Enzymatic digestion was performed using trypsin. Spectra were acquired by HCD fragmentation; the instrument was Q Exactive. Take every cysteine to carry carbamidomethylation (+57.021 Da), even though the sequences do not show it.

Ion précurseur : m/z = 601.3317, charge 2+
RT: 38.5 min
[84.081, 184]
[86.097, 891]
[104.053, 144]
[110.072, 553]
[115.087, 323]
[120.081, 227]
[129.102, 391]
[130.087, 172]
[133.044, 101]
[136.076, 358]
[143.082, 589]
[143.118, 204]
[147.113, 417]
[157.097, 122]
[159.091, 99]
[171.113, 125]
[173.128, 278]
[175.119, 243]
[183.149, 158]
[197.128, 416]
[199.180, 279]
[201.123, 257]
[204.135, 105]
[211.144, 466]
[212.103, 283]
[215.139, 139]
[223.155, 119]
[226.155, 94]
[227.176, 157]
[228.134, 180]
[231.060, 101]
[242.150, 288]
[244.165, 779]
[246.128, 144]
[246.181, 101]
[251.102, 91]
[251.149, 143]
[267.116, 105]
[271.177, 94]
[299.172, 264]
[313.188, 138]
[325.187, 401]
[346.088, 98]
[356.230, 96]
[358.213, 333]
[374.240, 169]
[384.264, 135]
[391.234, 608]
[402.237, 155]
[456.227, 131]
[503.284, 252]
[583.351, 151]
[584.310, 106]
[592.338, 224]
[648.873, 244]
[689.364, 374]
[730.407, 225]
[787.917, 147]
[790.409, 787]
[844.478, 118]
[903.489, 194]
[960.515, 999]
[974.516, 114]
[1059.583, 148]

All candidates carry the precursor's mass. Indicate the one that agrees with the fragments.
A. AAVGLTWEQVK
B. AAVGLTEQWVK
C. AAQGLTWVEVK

A

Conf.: 99%
Fragment assignments: 84.08 immonium K-NH3 | 86.10 immonium L/I | 115.09 a2 | 129.10 y1-H2O | 130.09 y1-NH3 | 143.08 b2 | 147.11 y1 | 159.09 immonium W | 228.13 AVG internal | 242.15 b3 | 246.18 y2 | 271.18 a4 | 299.17 b4 | 356.23 y3-H2O | 374.24 y3 | 503.28 y4 | 689.36 y5 | 790.41 y6 | 903.49 y7 | 960.52 y8 | 1059.58 y9